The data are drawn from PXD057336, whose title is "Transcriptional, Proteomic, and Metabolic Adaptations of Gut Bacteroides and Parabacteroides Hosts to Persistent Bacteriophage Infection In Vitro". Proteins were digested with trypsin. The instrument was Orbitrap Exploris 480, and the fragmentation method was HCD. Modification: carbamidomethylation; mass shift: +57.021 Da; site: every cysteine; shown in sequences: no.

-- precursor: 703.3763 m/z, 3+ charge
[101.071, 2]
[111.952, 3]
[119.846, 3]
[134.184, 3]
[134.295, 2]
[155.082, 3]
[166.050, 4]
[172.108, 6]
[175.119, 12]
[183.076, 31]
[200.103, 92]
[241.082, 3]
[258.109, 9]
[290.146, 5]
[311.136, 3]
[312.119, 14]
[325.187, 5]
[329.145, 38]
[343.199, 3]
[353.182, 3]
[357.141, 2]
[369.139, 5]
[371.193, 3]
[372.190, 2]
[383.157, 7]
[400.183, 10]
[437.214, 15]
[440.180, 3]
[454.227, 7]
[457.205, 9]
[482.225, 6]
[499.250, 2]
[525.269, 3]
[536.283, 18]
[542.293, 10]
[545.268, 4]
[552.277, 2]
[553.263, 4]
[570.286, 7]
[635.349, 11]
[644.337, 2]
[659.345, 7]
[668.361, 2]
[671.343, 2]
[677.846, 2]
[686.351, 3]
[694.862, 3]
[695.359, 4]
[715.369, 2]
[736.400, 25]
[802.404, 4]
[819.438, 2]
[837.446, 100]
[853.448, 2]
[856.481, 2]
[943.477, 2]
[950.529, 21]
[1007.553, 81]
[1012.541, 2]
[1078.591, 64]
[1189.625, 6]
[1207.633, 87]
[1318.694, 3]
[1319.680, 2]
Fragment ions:
ion	m/z
b12+	1207.63
y1+	175.12
b4-NH3+	454.23
b12-H2O+	1189.63
y8+	802.40
y5+	545.27
y6+	644.34
y17++	819.44
y7+	715.37
Match: DNKINPLIGNAGVSAVPDSAR (90%)
Chemical formula: C89H150N28O31; Calculated mass: 2107.1022 Da; Share of listed intensity explained: 16%; Bond coverage: 7 of 20; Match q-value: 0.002; Precursor neutral mass: 2107.107 Da
Probably co-isolated: AQEAGITTVVFDR/2 at m/z 703.87, with b2+ 200.10, y2+ 290.15, b3+ 329.15, b4+ 400.18, y3+ 437.21, b5+ 457.21, y4+ 536.28, b6+ 570.29, y5+ 635.35, y6+ 736.40, y7+ 837.45, y8+ 950.53, y9+ 1007.55, y10+ 1078.59